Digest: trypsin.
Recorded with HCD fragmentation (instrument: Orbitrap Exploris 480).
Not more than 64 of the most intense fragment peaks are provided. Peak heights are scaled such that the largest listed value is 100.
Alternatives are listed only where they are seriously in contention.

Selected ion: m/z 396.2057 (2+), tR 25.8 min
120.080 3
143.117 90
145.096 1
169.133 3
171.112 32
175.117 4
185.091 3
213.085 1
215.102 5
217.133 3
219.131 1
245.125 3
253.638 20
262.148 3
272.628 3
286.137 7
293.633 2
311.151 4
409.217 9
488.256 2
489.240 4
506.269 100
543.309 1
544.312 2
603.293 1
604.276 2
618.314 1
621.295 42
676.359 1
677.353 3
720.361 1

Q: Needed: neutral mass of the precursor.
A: Taking the proton mass 1.00728 off the m/z and then multiplying by 2 gives 790.397 Da.

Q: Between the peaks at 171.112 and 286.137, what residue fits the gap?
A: The gap amounts to 115.025; the matching residue is aspartate (D) at residue mass 115.027.

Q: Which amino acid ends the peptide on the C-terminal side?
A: It is arginine (R).

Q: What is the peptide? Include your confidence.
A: AVDPFSR (99%)

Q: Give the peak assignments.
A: {"120.080": "Imm-F", "143.117": "a2", "171.112": "b2", "175.117": "y1", "185.091": "int. DP-CO", "213.085": "int. DP", "215.102": "int. VD", "245.125": "y2-NH3", "253.638": "y4++", "262.148": "y2", "286.137": "b3", "311.151": "y5++", "409.217": "y3", "488.256": "y4-H2O", "489.240": "y4-NH3", "506.269": "y4", "621.295": "y5", "720.361": "y6"}